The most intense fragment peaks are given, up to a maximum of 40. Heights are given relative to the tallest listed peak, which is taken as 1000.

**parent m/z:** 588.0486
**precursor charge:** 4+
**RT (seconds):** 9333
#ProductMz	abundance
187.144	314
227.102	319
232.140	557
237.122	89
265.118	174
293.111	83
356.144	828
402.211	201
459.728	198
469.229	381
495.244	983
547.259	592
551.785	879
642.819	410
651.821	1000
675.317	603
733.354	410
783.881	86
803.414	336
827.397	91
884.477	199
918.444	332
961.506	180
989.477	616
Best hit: VKPEELSTYEALADKQWEGR, high
Molecular formula: C104H161N27O35
Bonds covered: 11 of 19
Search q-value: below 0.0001
From protein: Iron(III) iron ABC transporter, periplasmic iron-binding protein (fbpA, Q88CI5)
Observed mass: 2348.165 Da
Order not fixed by the main ion series: V1-L6, E10-A11, W17-E18, G19-R20
Peaks accounted for: 227.10 [int(PE)] | 232.14 [y2] | 237.12 [int(TY-CO)] | 265.12 [int(TY)] | 293.11 [int(YE)] | 356.14 [int(PEE)] | 402.21 [y6^2+] | 459.73 [y7^2+] | 469.23 [int(PEEL)] | 495.24 [y8^2+] | 547.26 [y4] | 551.79 [y9^2+] | 642.82 [y11-H2O^2+] | 651.82 [y11^2+] | 675.32 [y5] | 733.35 [y12^2+] | 783.88 [y13^2+] | 803.41 [y6] | 827.40 [y14^2+] | 884.48 [b8] | 918.44 [y7] | 989.48 [y8]

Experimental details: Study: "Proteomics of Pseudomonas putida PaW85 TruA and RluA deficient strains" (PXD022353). Derived from Pseudomonas putida KT2440. Conditions of this sample: strain: PaW85 (KT2440 isogenic); material: whole cells; genotype: wild type; medium: M9 glucose + casamino acids; time: mid-log phase. Proteolysis was carried out with trypsin. Instrument for these spectra: LTQ Orbitrap XL.